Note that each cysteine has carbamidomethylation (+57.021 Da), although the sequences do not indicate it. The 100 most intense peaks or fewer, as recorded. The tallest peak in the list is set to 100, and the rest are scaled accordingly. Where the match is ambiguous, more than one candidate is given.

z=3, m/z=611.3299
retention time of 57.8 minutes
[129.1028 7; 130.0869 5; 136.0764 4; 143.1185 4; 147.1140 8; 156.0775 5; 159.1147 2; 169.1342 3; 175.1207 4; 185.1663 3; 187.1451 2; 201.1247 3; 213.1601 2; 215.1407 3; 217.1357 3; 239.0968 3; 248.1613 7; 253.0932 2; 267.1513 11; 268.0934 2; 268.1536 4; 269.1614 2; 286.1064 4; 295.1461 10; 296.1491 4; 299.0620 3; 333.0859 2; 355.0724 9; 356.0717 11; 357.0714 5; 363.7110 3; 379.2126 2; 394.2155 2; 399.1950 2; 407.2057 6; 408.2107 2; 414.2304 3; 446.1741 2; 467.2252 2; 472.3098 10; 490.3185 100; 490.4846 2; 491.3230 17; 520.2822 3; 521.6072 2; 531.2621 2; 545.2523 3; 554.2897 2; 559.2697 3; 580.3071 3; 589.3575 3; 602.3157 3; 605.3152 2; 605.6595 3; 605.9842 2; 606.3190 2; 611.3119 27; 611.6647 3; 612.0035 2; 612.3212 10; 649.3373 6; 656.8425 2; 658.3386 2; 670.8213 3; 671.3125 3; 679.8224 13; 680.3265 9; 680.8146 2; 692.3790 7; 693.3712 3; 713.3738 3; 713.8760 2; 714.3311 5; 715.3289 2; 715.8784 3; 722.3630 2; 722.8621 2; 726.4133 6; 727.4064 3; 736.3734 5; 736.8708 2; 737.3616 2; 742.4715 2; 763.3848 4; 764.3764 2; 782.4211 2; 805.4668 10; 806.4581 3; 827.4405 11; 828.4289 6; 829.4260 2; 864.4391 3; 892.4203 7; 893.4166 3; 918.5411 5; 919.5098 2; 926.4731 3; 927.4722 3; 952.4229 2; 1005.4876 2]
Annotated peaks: b11^2+ = 679.8224, b11^2+ M+1 = 680.3265, y1 = 147.1140, y1-18 = 129.1028, b7 = 892.4203, y2 = 248.1613, b3 = 407.2057, y6 = 726.4133, b5 = 649.3373, y1-17 = 130.0869, b12^2+ = 736.3734, b6 = 763.3848, b4 = 520.2822, b7 M+1 = 893.4166, y7^2+ = 414.2304, y5 = 589.3575, precursor-17^3+ = 605.6595, b11-17^2+ = 671.3125, y12^2+ = 713.3738, b11-18^2+ = 670.8213, y6^2+ = 363.7110, b12^2+ M+1 = 736.8708, LTHD internal = 467.2252, precursor-18^3+ = 605.3152, b8 = 1005.4876, a3 = 379.2126, y12^2+ M+1 = 713.8760, b3 M+1 = 408.2107, y11^2+ = 656.8425
Call: (fo)-LQHLENELTHDIITK
ID confidence: 75%

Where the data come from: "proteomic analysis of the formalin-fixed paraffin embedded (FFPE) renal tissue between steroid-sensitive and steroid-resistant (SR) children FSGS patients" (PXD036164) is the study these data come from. Material from Homo sapiens was analysed. Recorded for this sample: material: kidney biopsy, formalin-fixed paraffin-embedded; clinical group: focal segmental glomerulosclerosis (children). Protease: trypsin. For these measurements the instrument was Q Exactive HF and fragmentation was done by HCD.